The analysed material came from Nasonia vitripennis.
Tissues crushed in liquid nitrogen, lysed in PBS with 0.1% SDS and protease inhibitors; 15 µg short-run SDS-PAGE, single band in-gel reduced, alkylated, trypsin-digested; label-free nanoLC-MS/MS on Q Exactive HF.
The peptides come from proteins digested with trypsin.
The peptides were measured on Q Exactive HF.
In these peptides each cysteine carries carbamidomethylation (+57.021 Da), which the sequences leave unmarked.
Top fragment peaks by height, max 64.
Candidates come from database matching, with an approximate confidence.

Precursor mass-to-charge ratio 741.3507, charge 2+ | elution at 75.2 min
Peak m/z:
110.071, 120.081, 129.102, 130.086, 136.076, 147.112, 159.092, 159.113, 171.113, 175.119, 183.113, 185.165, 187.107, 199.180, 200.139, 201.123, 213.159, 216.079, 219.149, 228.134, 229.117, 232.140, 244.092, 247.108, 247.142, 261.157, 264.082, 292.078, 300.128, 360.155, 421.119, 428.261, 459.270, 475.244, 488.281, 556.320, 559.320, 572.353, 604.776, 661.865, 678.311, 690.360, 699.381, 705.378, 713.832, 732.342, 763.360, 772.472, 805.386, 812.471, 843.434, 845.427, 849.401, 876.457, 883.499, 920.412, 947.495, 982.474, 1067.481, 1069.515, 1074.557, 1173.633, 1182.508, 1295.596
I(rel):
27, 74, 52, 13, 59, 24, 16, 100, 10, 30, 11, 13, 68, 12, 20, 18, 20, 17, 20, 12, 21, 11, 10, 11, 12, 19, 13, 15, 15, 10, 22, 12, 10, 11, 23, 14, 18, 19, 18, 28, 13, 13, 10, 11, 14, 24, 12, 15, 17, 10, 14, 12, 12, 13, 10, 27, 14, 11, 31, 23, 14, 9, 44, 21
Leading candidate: SVIDFDDMAGGLNK [very strong, 99%]
Elemental formula: C63H100N16O23S
Precursor mass error: +0.0 ppm
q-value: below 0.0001
Organism: Nasonia vitripennis
Residues whose order the peaks leave open: S1-V2, G10-L12
Matched peaks: 159.113 a2, 120.081 immonium F, 187.107 b2, 129.102 y1-H2O, 1182.508 y11, 1067.481 y10, 920.412 y9, 732.342 precursor-H2O++, 147.112 y1, 488.281 y5, 1295.596 y12, 261.157 y2, 559.320 y6, 805.386 y8, 690.360 y7, 130.086 y1-NH3, 228.134 int GGL